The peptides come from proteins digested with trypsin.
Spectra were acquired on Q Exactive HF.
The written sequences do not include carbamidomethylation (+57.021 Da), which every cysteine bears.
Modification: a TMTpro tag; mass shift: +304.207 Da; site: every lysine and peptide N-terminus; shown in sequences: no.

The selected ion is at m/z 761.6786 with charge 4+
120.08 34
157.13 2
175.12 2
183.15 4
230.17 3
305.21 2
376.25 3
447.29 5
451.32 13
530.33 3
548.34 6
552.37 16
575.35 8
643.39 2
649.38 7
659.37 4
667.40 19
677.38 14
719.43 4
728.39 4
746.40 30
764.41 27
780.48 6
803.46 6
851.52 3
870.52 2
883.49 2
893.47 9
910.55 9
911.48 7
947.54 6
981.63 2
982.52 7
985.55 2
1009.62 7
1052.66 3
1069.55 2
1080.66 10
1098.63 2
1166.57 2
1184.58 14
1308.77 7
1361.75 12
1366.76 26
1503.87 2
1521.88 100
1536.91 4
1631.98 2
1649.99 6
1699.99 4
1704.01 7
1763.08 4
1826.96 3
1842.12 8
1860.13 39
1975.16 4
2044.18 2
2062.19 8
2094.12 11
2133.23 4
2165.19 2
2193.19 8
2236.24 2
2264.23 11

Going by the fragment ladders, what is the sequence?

The precursor sits at m/z 761.6786 with charge 4+, so the neutral mass is 3042.685 Da.

The y ions, taken from the C-terminus, build up from water plus a proton (19.018):
y1 451.32: +432.30 = K(+304.21)
y2 552.37: +101.05 = T
y3 667.40: +115.03 = D
y4 780.48: +113.08 = L/I
y5 851.52: +71.04 = A
y 1536.91: +685.39 = an unassigned stretch
y 1649.99: +113.08 = L/I
y 1763.08: +113.09 = L/I
y 1860.13: +97.05 = P
y 1975.16: +115.03 = D
y 2062.19: +87.03 = S
y 2133.23: +71.04 = A
The whole peptide (MH+) lies 910.46 above the last y ion, matching an unassigned stretch

b ladder from the N-terminus, baseline proton = 1.007:
b1 376.25: +375.24 = A with the terminal +304.21
b2 447.29: +71.04 = A
b3 548.34: +101.05 = T
b4 677.38: +129.04 = E
b5 764.41: +87.03 = S
b6 911.48: +147.07 = F
b7 982.52: +71.04 = A
b8 1069.55: +87.03 = S
b9 1184.58: +115.03 = D
b 1826.96: +642.38 = an unassigned stretch
b 2094.12: +267.16 = an unassigned stretch
b 2193.19: +99.07 = V
b 2264.23: +71.04 = A

b 1826.96 plus y 1536.91 differs from the neutral mass plus two protons by 319.17 = a mass that would fit R + Y

That gives AATESFASDPLL{319.17}{267.16}VALDTK; these steps do not settle the rest. L is written for L/I.

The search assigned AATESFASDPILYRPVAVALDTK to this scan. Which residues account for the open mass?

- YR: calculated 319.164, observed 319.17
- PVA: calculated 267.158, observed 267.16
Calculated mass 3042.689 Da; observed 3042.685 Da.

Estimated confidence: 99%
Fragment annotation:
F immonium	120.08
intact tag	305.21
b1	376.25
b2	447.29
y1	451.32
b3-H2O	530.33
b3	548.34
y2	552.37
internal PILYR	643.39
y3-H2O	649.38
b4-H2O	659.37
y3	667.40
b4	677.38
b5-H2O	746.40
b5	764.41
y4	780.48
y5	851.52
a6	883.49
b6-H2O	893.47
b6	911.48
b7	982.52
b8	1069.55
b9-H2O	1166.57
b9	1184.58
y11	1536.91
y12-H2O	1631.98
y12	1649.99
y13	1763.08
b14	1826.96
y14-H2O	1842.12
y14	1860.13
y15	1975.16
y16-H2O	2044.18
y16	2062.19
b17	2094.12
y17	2133.23
a18	2165.19
b18	2193.19
a19	2236.24
b19	2264.23